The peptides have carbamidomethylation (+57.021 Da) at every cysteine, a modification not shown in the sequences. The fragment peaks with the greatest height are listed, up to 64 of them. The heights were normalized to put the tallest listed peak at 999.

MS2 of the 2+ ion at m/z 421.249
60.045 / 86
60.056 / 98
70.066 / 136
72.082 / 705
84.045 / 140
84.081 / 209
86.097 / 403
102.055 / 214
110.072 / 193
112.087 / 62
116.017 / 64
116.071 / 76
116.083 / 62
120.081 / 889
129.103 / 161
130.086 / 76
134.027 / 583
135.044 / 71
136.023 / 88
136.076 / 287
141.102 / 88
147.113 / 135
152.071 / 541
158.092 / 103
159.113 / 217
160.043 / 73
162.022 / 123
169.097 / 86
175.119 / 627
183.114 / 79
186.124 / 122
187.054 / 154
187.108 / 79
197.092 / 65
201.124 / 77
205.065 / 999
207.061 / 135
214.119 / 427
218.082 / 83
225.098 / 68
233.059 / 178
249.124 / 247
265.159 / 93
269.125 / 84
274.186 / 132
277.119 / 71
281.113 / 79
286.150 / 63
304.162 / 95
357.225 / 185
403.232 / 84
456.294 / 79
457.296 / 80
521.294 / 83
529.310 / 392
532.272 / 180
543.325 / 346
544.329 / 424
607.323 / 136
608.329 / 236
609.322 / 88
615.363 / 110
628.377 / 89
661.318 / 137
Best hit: no peptide assigned

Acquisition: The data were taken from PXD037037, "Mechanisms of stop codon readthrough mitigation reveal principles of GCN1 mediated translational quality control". The study covers Caenorhabditis elegans and Homo sapiens. Proteins were proteolysed with trypsin. Precursors were fragmented using HCD; instrument: Q Exactive HF.